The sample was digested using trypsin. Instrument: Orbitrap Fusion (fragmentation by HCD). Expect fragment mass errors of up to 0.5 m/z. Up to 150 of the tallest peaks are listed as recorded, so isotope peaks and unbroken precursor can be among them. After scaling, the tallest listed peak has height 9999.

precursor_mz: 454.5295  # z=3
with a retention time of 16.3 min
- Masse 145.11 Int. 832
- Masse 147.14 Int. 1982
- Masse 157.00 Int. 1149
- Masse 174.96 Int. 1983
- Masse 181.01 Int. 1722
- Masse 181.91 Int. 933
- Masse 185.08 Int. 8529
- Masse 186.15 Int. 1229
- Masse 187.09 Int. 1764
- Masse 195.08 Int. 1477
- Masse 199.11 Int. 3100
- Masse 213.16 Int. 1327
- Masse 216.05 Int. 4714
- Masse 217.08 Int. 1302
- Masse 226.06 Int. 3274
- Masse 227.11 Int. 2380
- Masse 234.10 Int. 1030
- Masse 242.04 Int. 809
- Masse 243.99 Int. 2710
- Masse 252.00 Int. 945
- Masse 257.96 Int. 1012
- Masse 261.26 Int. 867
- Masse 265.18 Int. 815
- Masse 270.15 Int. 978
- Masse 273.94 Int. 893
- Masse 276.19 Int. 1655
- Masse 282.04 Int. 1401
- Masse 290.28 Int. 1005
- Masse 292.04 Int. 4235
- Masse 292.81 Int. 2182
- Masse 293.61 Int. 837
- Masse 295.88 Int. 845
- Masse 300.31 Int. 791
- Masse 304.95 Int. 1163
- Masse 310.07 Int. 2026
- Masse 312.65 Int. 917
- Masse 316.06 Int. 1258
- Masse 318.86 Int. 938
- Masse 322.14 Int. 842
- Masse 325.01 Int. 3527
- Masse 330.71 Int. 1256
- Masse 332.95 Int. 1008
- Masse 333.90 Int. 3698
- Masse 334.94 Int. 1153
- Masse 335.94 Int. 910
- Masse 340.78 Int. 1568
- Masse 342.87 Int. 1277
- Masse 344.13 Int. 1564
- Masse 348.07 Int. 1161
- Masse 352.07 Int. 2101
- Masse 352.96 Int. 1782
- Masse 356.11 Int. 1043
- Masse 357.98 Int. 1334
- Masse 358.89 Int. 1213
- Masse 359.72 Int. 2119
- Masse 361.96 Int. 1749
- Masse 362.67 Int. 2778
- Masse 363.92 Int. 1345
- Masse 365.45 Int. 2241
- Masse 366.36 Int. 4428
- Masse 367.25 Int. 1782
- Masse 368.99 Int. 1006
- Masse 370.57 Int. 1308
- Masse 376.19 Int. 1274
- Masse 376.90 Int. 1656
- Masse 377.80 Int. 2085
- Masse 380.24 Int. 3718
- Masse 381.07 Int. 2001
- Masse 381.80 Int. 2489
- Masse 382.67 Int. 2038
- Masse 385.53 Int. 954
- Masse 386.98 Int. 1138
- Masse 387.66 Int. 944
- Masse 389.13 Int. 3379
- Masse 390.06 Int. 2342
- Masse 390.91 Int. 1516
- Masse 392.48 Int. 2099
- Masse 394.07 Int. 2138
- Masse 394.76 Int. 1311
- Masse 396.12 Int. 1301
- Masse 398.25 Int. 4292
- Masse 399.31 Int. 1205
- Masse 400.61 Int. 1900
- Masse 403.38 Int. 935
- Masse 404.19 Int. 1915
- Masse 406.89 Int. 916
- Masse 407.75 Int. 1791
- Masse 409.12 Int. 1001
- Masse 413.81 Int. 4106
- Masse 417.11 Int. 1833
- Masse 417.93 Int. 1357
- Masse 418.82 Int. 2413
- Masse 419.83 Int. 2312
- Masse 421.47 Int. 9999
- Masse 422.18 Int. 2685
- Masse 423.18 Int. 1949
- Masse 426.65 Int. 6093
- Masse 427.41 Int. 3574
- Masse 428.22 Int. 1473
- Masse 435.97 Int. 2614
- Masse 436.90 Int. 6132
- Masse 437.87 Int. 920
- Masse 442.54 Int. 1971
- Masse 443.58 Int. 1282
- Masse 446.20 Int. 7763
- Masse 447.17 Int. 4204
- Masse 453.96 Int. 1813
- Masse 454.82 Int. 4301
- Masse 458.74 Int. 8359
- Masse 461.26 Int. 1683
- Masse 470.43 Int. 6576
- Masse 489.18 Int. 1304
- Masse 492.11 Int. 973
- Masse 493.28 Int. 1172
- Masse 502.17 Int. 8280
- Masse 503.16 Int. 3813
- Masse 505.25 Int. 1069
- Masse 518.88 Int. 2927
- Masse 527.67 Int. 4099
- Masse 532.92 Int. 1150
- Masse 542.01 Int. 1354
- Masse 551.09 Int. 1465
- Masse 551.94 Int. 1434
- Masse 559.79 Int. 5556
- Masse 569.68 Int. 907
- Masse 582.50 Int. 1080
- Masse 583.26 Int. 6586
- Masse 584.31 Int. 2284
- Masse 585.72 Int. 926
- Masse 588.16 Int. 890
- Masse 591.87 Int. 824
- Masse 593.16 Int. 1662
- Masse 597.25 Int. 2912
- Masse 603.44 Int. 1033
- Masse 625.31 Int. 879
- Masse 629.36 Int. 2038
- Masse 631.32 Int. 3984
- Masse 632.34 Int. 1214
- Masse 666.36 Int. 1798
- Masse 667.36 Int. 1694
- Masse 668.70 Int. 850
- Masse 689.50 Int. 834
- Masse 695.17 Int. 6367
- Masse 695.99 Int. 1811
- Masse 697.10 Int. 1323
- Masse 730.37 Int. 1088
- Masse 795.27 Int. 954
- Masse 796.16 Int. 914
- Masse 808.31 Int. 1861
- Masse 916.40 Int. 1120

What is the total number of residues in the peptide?
The peptide is 12 residues long.

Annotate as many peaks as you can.
458.74 y_8^2+ or b_8^2+, 502.17 y_9^2+, 446.20 y_4 or b_4, 583.26 y_5, 559.79 y_10^2+, 216.05 a_2, 389.13 y_3, 243.99 b_2, 584.31 y_5 M+1, 174.96 y_1, 276.19 y_2, 916.40 y_8 or b_8, 730.37 y_6, 300.31 y_8-H2O^3+

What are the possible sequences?
1) NEDSGEM[+15.9949]HGLTR (confidence 99%)

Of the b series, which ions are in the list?
b2.

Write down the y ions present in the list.
y1, y2, y3, y5, y6, y9 and y10.

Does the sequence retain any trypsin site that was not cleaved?
Count: 0.

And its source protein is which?
Threonine--tRNA ligase (thrS, D6GSX3), residues 367 to 378.